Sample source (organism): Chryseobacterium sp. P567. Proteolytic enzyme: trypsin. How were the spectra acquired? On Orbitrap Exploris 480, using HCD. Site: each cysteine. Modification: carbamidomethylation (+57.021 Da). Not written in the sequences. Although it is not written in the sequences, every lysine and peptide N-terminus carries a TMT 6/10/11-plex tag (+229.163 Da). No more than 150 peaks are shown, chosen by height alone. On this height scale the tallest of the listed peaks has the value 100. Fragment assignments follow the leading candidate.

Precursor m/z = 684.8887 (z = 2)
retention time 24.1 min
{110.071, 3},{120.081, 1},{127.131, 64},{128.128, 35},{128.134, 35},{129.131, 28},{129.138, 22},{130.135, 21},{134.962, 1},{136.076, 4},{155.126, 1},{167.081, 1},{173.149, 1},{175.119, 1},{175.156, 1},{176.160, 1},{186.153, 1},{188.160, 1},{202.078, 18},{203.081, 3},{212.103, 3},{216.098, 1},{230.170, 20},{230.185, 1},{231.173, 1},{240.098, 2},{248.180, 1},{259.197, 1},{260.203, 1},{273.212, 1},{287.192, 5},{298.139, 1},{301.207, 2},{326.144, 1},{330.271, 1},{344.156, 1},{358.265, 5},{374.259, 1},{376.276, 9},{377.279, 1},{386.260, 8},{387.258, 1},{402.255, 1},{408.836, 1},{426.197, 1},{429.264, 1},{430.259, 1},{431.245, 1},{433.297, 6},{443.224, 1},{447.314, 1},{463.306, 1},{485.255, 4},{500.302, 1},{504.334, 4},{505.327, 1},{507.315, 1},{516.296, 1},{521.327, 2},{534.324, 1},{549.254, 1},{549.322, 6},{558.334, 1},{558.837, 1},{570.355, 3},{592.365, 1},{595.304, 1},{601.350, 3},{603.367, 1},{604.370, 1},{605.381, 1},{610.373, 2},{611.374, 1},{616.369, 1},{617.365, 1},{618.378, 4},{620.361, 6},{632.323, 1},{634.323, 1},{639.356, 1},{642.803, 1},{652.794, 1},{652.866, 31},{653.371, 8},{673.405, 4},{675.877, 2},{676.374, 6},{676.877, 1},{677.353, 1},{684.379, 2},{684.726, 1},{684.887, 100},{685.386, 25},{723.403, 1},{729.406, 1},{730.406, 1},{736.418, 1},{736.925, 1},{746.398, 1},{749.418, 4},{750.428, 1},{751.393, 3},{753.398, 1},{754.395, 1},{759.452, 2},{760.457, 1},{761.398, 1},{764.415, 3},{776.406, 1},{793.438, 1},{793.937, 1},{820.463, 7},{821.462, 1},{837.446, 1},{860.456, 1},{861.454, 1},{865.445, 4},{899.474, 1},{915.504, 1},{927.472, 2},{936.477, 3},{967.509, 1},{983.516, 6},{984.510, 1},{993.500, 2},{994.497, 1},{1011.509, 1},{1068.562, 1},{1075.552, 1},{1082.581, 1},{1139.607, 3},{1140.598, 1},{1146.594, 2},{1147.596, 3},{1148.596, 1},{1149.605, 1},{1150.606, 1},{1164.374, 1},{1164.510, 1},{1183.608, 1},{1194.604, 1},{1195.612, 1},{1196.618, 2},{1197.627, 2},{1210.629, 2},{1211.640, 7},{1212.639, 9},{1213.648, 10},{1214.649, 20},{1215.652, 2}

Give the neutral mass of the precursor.
1367.763 Da, i.e. (m/z − 1.00728) × 2.

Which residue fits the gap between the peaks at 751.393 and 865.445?
Measured gap 114.052 versus residue mass 114.043: a match to asparagine (N).

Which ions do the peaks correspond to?
y1 +K = 376.276, y2 +G = 433.297, y3 +A = 504.334, y4 +N = 618.378, y5 +M = 749.418, y6 +A = 820.463, y7 +Y = 983.516, y8 +V = 1082.581, b1 +G = 287.192, b2 +V = 386.260, b3 +Y = 549.322, b4 +A = 620.361, b5 +M = 751.393, b6 +N = 865.445, b7 +A = 936.477, b8 +G = 993.500, y4-NH3 = 601.350, a1 = 259.197, a2 = 358.265, a3 = 521.327, a4 = 592.365, a5 = 723.403, a6 = 837.446, precursor-H2O++ = 675.877, precursor-NH3++ = 676.374, precursor++ = 684.887, immonium Y = 136.076, whole tag = 230.170, tag reporter = 127.131, tag reporter = 128.128, tag reporter = 128.134, tag reporter = 129.131, tag reporter = 129.138, tag reporter = 130.135, whole tag 13C = 231.173, y1 13C = 377.279, precursor-NH3++ 13C = 676.877, precursor++ 13C = 685.386, y5 13C = 750.428, y6 13C = 821.462, b8 13C = 994.497

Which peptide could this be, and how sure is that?
GVYAMNAGK
ID confidence: 0.99

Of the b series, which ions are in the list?
b1, b2, b3, b4, b5, b6, b7 and b8.